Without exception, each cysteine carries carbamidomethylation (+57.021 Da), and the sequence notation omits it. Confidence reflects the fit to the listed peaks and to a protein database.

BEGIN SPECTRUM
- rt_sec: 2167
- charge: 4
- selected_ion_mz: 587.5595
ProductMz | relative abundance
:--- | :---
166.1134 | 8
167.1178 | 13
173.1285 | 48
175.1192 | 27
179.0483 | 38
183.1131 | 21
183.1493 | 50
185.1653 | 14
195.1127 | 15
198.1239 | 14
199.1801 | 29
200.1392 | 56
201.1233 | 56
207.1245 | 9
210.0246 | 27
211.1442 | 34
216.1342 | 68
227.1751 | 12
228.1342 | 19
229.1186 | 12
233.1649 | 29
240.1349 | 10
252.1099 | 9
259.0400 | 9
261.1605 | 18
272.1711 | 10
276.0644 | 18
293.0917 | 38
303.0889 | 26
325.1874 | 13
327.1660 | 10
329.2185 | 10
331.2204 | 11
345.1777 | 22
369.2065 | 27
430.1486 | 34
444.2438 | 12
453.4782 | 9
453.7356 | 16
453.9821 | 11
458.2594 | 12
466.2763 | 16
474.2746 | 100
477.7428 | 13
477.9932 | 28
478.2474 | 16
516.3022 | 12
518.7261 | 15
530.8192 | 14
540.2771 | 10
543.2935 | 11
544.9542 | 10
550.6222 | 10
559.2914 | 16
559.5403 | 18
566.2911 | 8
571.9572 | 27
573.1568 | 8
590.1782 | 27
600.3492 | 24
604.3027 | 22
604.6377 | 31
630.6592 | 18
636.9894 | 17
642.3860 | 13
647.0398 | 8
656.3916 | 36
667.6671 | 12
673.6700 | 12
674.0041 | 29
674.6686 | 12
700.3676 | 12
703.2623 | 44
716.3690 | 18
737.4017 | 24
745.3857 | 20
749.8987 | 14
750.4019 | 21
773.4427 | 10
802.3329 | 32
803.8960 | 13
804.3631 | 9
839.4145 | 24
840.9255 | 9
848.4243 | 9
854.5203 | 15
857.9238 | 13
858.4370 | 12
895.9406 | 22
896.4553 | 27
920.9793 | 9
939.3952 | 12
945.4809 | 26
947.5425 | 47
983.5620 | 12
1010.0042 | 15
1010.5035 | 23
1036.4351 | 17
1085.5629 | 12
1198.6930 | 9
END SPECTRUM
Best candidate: ISKEVLAGRPLFPHVLCHNC
Conf.: 0.99
Modified residues: only the fixed ones
Error: -0.0 ppm
Explained intensity: 36%
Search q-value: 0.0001
Source protein: Heterogeneous nuclear ribonucleoprotein U (HNRNPU, Q00839)
Observed mass: 2346.209 Da
Order taken from the database: G8-F12
Fragment matches: 173.1285 [a2]; 179.0483 [y1]; 183.1131 [b2-18]; 201.1233 [b2]; 276.0644 [y2-17]; 293.0917 [y2]; 327.1660 [int(SKE-18)]; 329.2185 [b3]; 345.1777 [int(SKE)]; 430.1486 [y3]; 444.2438 [int(SKEV)]; 458.2594 [b4]; 518.7261 [y8^2+]; 559.2914 [y19^4+]; 559.5403 [y19^4+ isotope]; 573.1568 [y4-17]; 590.1782 [y4]; 630.6592 [y16^3+]; 656.3916 [b12^2+]; 673.6700 [y17^3+]; 703.2623 [y5]; 716.3690 [y18^3+]; 745.3857 [y19^3+]; 773.4427 [b14^2+]; 802.3329 [y6]; 803.8960 [y13^2+]; 839.4145 [y14^2+]; 895.9406 [y15^2+]; 939.3952 [y7]; 945.4809 [y16^2+]; 1010.0042 [y17^2+]; 1010.5035 [y17^2+ isotope]; 1036.4351 [y8]

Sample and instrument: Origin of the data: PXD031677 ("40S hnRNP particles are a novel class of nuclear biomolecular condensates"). Species of origin: Homo sapiens. The digesting enzyme was trypsin.